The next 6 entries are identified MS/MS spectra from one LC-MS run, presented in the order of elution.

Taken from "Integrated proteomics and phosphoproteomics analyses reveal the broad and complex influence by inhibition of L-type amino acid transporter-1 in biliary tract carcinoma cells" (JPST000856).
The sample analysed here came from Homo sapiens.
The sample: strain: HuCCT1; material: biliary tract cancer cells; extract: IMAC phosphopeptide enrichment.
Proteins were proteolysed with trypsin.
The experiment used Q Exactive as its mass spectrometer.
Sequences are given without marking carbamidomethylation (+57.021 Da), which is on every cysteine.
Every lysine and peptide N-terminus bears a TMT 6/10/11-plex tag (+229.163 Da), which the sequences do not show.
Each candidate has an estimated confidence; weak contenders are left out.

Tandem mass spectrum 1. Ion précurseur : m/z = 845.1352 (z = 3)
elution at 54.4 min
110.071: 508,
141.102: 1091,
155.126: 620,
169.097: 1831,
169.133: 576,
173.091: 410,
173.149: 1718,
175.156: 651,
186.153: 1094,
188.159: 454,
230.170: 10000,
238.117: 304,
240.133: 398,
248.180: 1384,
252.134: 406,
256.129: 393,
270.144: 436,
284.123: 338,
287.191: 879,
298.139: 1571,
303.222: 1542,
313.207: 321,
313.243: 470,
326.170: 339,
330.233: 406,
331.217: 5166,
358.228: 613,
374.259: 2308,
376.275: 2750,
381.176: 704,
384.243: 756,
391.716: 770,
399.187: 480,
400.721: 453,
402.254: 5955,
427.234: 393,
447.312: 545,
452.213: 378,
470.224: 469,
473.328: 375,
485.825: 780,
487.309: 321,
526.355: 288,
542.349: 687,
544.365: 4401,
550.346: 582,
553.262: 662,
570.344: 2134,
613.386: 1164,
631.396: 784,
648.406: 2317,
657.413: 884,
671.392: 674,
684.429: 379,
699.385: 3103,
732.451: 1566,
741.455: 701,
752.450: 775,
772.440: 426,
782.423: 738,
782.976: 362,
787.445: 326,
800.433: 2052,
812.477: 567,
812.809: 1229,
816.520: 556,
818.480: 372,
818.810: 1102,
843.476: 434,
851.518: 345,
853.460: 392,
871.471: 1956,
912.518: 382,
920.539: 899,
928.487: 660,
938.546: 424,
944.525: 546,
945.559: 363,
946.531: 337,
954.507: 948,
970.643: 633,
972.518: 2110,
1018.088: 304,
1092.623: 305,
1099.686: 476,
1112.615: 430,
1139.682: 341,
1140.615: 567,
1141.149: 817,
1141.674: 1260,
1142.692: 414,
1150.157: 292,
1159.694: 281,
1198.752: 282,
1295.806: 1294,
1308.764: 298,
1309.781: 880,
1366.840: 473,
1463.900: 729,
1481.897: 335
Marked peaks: y1 +K = 376.275, y2 +A = 447.312, y3 +P = 544.365, b1 +T = 331.217, b2 +A = 402.254, b4 +PA = 570.344, b5 +E = 699.385, b6 +T = 800.433, b7 +A = 871.471, b8 +T = 972.518, b10 +PA = 1140.615, y3-18 = 526.355, y4-98 = 613.386, y5-98 = 970.643, y5-98(2+) = 485.825, y6-98 = 1099.686, y6-98(2+) = 550.346, y7-98 = 1198.752, y8-98 = 1295.806, y8-98(2+) = 648.406, y9-98 = 1366.840, y10-98 = 1463.900, y10-98(2+) = 732.451, y10-18(2+) = 772.440, y11-98(2+) = 782.976, b2-18 = 384.243, b6-18 = 782.423, b7-18 = 853.460, b8-18 = 954.507, b15-98(2+) = 946.531, a1 = 303.222, a2 = 374.259, a4 = 542.349, a5 = 671.392, a7 = 843.476, a8 = 944.525, a10 = 1112.615, p-98(3+) = 812.477, internal AP-28 = 141.102, internal AP = 169.097, internal TA = 173.091, internal APA = 240.133, internal ATP-18 = 252.134, internal ATP = 270.144, internal PAE = 298.139, internal PVE = 326.170, internal PAET = 399.187, internal PAETA = 470.224, internal EK = 487.309, internal PAPVEK = 851.518, whole tag = 230.170, p-98(3+)+i = 812.809
Putative peptide: TAPAETATPAPVEKS[Phospho]PAK [confident]
Chemical formula: C101[13C]12H189N23[15N]3O36P; Precursor error: +1.1 ppm; Intensity explained: 72%; Backbone bonds with an ion: 11 of 17; Source protein: Histone H1.5 (H1-5, P16401); Measured neutral mass: 2532.384 Da; Residues whose order the peaks leave open: P3-A4, P9-A10, P11-S15

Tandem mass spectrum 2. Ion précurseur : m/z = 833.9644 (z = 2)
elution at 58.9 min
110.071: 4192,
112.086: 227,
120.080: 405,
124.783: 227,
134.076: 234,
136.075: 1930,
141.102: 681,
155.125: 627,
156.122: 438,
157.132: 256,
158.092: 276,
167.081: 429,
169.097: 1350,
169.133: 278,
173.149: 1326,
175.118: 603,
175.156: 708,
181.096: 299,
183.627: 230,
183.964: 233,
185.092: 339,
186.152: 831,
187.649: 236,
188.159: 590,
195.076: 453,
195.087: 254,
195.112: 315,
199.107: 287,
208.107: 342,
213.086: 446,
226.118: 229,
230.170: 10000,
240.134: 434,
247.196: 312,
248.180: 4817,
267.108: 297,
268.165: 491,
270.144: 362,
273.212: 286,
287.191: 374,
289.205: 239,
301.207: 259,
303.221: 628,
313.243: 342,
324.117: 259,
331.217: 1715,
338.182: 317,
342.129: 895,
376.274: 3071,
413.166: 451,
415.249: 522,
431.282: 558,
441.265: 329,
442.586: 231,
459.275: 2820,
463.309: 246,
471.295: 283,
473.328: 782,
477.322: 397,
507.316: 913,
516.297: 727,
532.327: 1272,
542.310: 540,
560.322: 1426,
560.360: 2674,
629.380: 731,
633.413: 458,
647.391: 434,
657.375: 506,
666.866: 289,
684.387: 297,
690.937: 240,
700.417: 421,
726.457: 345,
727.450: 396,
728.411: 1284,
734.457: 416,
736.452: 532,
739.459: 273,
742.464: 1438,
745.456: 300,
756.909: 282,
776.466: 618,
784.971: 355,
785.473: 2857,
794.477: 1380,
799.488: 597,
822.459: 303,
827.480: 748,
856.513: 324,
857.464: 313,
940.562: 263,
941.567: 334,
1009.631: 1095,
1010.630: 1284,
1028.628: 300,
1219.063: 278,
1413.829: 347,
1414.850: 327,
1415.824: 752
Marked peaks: y1 +K = 376.274, y2 +S = 463.309, y3 +P = 560.360, b1 +T = 331.217, b2 +Q = 459.275, b3 +T = 560.322, b4 +P = 657.375, b5 +A = 728.411, b6 +V = 827.480, b7 +L = 940.562, y4-98 = 629.380, y5-98 = 742.464, b2-18 = 441.265, b3-18 = 542.310, a1 = 303.221, a2 = 431.282, a3 = 532.327, a5 = 700.417, a6 = 799.488, p-98(2+) = 784.971, internal PAV = 268.165, internal TPA = 270.144, whole tag = 230.170
Putative peptide: TQTPAVLS[Phospho]PSK [confident]
Chemical formula: C65[13C]8H126N15[15N]2O24P; Precursor error: +2.0 ppm; Intensity explained: 41%; Backbone bonds with an ion: 10 of 10; Source protein: 28S rRNA (cytosine(4447)-C(5))-methyltransferase (NOP2, P46087); Measured neutral mass: 1665.914 Da; Residues whose order the peaks leave open: none

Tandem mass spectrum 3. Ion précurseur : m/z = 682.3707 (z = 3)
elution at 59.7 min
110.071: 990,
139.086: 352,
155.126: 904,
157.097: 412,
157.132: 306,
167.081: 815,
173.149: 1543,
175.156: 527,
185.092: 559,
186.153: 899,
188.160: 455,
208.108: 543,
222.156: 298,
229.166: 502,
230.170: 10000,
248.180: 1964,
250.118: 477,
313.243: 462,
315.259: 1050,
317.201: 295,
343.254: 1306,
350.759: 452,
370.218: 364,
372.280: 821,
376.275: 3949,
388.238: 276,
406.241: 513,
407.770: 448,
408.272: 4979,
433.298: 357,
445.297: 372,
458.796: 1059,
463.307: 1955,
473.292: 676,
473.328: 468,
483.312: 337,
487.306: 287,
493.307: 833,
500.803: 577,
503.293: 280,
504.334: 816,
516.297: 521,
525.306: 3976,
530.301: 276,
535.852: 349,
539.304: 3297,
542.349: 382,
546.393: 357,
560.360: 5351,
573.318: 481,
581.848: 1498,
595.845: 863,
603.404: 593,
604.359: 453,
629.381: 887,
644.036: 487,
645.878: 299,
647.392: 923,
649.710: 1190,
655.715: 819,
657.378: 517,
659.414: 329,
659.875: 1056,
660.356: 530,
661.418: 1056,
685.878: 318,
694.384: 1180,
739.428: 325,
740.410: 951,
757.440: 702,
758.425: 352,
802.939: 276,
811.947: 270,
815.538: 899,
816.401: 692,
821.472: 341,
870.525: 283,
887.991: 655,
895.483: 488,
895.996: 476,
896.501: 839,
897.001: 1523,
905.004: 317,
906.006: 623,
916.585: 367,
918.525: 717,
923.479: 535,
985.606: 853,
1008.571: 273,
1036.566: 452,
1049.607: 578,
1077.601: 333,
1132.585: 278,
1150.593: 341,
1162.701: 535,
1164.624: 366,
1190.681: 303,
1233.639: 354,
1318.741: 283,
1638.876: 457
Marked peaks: y1 +K = 376.275, y2 +S = 463.307, y3 +P = 560.360, b1 +I = 343.254, b2(2+) +K = 350.759, b3 +D = 815.538, b3(2+) = 408.272, b4 +T = 916.585, b4(2+) = 458.796, b7 +CIQ[Deamidated] = 1318.741, b7(2+) = 659.875, y2-18 = 445.297, y3-18 = 542.349, y4-98 = 629.381, y5-98 = 758.425, y8-98 = 1132.585, y10-98(2+) = 802.939, b5-17(2+) = 530.301, b8-98(2+) = 694.384, a1 = 315.259, p-98(3+) = 649.710, whole tag = 230.170
Putative peptide: IKDTCIQ[Deamidated]S[Phospho]PSK [fairly confident]
Chemical formula: C77[13C]12H153N17[15N]3O29PS; Precursor error: +0.9 ppm; Intensity explained: 42%; Backbone bonds with an ion: 8 of 10; Source protein: Centromere protein C (CENPC, Q03188); Measured neutral mass: 2044.090 Da; Residues whose order the peaks leave open: C5-Q7

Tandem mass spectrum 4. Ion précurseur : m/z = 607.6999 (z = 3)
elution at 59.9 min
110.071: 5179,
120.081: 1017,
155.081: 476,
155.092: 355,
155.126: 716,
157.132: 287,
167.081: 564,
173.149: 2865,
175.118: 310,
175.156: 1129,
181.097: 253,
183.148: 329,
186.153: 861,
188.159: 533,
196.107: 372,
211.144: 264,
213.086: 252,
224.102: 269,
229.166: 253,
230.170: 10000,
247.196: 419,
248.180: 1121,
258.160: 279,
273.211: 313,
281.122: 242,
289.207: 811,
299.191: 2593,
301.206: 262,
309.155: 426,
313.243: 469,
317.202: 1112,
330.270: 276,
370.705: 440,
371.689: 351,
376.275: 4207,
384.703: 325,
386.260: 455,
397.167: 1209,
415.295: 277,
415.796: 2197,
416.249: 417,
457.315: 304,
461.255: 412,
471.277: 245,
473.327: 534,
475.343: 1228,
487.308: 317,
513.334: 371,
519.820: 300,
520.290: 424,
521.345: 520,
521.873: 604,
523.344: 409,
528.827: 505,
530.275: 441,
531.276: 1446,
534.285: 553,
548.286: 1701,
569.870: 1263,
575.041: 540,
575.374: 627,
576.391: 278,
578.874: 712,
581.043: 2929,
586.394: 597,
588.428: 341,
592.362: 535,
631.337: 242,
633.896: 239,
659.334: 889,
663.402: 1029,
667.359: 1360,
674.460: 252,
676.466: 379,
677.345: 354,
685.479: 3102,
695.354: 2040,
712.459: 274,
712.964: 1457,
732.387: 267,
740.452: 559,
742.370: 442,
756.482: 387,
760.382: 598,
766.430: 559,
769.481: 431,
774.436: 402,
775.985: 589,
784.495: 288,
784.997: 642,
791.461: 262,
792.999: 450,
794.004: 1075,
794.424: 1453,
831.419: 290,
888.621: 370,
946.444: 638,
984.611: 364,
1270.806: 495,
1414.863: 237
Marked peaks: y1 +K = 376.275, y2 +V = 475.343, y3 +I = 588.428, y4 +P = 685.479, y5(2+) +K = 521.873, y6(2+) +E = 586.394, y9(2+) +PGV = 712.964, b1 +S[Phospho] = 397.167, b6-98(2+) = 519.820, p-98(3+) = 575.041, whole tag = 230.170, p-98(3+)+i = 575.374
Putative peptide: S[Phospho]PGVEKPIVK [confident]
Chemical formula: C72[13C]12H145N15[15N]3O23P; Precursor error: -0.1 ppm; Intensity explained: 28%; Backbone bonds with an ion: 7 of 9; Source protein: Putative Polycomb group protein ASXL2 (ASXL2, Q76L83); Measured neutral mass: 1820.078 Da; Residues whose order the peaks leave open: P2-V4

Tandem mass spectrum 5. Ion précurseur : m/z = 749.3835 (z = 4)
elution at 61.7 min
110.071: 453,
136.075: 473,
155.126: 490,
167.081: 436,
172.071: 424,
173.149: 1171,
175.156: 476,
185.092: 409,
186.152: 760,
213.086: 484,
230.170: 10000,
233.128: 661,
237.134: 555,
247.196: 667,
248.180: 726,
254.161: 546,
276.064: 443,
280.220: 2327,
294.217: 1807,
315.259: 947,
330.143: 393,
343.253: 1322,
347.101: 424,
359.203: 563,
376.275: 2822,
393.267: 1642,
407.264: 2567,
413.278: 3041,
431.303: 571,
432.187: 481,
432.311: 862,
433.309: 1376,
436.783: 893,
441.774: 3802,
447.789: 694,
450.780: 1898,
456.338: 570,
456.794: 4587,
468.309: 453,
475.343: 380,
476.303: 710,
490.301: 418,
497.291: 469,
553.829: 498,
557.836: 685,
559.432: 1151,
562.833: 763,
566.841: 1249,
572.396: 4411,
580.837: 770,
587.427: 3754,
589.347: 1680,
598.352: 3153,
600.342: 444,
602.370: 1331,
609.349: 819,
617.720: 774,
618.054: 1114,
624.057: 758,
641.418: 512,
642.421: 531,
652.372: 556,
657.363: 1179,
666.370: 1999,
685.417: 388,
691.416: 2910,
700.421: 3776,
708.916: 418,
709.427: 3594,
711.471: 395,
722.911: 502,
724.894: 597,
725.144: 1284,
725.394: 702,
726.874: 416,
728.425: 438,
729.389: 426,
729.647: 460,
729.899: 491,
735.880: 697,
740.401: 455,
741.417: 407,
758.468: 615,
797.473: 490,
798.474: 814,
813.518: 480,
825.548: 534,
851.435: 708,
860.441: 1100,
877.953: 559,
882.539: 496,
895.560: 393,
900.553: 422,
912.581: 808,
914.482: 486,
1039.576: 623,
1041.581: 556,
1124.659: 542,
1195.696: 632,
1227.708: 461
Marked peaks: y1 +K = 376.275, y2 +V = 475.343, y3 +P = 572.396, y5 +PR = 825.548, y5(2+) = 413.278, y6 +S = 912.581, y6(2+) = 456.794, y8 +PD = 1124.659, y8(2+) = 562.833, y9 +A = 1195.696, y9(2+) = 598.352, y11(2+) +CD = 735.880, y14(2+) +GNL = 877.953, b1 +K = 587.427, b1(2+) = 294.217, b3 +PE = 813.518, b3(2+) = 407.264, y4-17 = 711.471, y6-17 = 895.560, y6-18(2+) = 447.789, y8-18(2+) = 553.829, y9-18(2+) = 589.347, y11-18(2+) = 726.874, b4-98 = 882.539, b4-98(2+) = 441.774, b5-98(2+) = 490.301, b7-98(2+) = 600.342, b8-98(2+) = 657.363, b11-98(2+) = 851.435, a1 = 559.432, p-98(4+) = 724.894, internal CDA = 347.101, internal PYGN = 432.187, Imm-Y = 136.075, whole tag = 230.170, p-98(4+)+i = 725.144, p-98(4+)+2i = 725.394
Putative peptide: KPES[Phospho]PYGNLCDAPDSPRPVK [confident]
Chemical formula: C120[13C]12H212N30[15N]3O41PS; Precursor error: -8.1 ppm; Intensity explained: 51%; Backbone bonds with an ion: 11 of 19; Source protein: A-kinase anchor protein 11 (AKAP11, Q9UKA4); Measured neutral mass: 2993.505 Da; Residues whose order the peaks leave open: P2-E3, S4-Y6, G7-L9, C10-D11, P13-D14, P16-R17

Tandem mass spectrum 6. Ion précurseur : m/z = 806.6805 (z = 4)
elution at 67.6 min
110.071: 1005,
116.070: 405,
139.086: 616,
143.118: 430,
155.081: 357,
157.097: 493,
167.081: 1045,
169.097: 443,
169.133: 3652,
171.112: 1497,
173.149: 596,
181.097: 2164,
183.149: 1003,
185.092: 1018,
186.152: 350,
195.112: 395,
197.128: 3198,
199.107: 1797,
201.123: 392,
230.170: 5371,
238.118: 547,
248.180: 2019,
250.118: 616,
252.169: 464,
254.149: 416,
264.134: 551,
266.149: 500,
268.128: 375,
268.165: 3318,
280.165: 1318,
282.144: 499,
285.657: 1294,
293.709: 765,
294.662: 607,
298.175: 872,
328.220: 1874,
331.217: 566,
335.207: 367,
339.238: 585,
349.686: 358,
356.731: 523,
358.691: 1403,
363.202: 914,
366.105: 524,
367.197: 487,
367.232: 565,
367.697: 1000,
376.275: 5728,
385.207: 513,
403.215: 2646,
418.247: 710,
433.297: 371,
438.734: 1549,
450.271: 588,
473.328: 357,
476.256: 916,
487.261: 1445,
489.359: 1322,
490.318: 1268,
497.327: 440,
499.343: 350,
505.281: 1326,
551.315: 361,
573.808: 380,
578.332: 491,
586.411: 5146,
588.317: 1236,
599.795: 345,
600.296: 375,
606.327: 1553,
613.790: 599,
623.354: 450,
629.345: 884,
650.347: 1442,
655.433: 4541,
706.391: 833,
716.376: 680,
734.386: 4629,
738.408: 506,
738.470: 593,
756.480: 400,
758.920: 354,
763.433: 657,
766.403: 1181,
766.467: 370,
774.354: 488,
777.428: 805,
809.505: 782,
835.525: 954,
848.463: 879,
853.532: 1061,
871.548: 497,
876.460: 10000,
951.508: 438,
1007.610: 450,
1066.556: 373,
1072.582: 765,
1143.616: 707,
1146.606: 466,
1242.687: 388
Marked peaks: y1 +K = 376.275, y2 +I = 489.359, y3 +P = 586.411, y3(2+) = 293.709, y6 +PTS[Phospho] = 951.508, y6(2+) = 476.256, b1 +T = 331.217, b2 +S = 418.247, b3 +S = 505.281, b4 +T = 606.327, b5 +Q = 734.386, b7 +AA = 876.460, b9 +PV = 1072.582, b10 +A = 1143.616, b11 +V = 1242.687, y4-98 = 655.433, y4-98(2+) = 328.220, y5-98 = 756.480, y6-98 = 853.532, b4-18 = 588.317, b5-18 = 716.376, a4 = 578.332, a5 = 706.391, a7 = 848.463, internal APV = 268.165, internal PTV-18 = 280.165, internal PTV = 298.175, internal PTS[Phospho] = 366.105, internal PVAV = 367.232, internal PTVS = 385.207, whole tag = 230.170
Putative peptide: TSSTQAAPVAVTTPTVSSGQATPTS[Phospho]PIK [confident]
Chemical formula: C130[13C]8H234N33[15N]2O50P; Precursor error: +4.3 ppm; Intensity explained: 51%; Backbone bonds with an ion: 13 of 27; Source protein: Protein phosphatase 1 regulatory subunit 12A (PPP1R12A, O14974); Measured neutral mass: 3222.693 Da; Residues whose order the peaks leave open: P8-V9, T12-T22, P23-S25